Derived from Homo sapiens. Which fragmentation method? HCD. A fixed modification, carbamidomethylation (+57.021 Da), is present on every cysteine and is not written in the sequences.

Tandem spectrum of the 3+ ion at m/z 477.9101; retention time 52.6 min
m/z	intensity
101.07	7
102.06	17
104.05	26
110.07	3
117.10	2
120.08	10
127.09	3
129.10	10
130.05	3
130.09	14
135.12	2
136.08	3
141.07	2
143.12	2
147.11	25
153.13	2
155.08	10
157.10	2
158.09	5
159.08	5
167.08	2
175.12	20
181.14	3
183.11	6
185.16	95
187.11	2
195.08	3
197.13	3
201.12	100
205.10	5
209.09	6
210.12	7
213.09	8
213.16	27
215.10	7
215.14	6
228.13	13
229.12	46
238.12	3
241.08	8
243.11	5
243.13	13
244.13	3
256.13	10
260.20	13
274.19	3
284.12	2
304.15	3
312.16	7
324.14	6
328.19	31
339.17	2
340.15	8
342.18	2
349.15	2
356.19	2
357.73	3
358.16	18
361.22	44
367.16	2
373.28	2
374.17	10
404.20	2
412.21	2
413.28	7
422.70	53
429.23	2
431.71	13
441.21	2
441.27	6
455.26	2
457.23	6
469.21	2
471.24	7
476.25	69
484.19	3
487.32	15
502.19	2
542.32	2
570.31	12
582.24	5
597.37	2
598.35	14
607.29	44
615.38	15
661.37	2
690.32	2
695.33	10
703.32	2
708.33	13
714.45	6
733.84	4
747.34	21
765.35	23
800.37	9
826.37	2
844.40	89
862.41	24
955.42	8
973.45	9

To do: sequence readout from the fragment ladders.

The 3+ precursor at m/z 477.9101 corresponds to a neutral mass of 1430.708 Da.

From the C-terminus, the y series, with water plus one proton (19.018) as its origin:
y1 175.12: +156.10 = R
y2 274.19: +99.07 = V
y3 361.22: +87.03 = S
y4 476.25: +115.03 = D
y5 607.29: +131.04 = M
y6 708.33: +101.04 = T
y7 765.35: +57.02 = G
y8 862.41: +97.06 = P
From the last y ion to the intact peptide (MH+): 569.31 = a gap (residues unknown)

Starting from a proton (1.007), the b series reads from the N-terminus:
b2 213.16: +212.15 = a gap consistent with L/I + V
b3 328.19: +115.03 = D
b4 441.27: +113.08 = L/I
b5 570.31: +129.04 = E

Result: (212.15 Da)DLEPGTMDSVR, incomplete where a mass is shown. Any L could be I.

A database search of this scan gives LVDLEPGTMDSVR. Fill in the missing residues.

212.15: LV, 212.152 by calculation
Whole peptide: calculated 1430.708 Da, measured 1430.708.

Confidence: 99%
Peak annotations:
175.12: y1
274.19: y2
361.22: y3
476.25: y4
607.29: y5
304.15: y5 2+
708.33: y6
765.35: y7
862.41: y8
431.71: y8 2+
213.16: b2
328.19: b3
441.27: b4
570.31: b5
158.09: y1-NH3
690.32: y6-H2O
747.34: y7-H2O
374.17: y7-H2O 2+
844.40: y8-H2O
422.70: y8-H2O 2+
973.45: y9-H2O
185.16: a2
413.28: a4
542.32: a5
127.09: PG-CO internal
141.07: GT-H2O internal
155.08: PG internal
159.08: GT internal
187.11: SV internal
201.12: DL-CO internal
215.10: VD internal
215.14: LE-CO internal
229.12: DL internal
238.12: PGT-H2O internal
243.13: LE internal
256.13: PGT internal
284.12: EPG internal
340.15: DLE-H2O internal
358.16: DLE internal
457.23: VDLE internal
102.06: E immonium
104.05: M immonium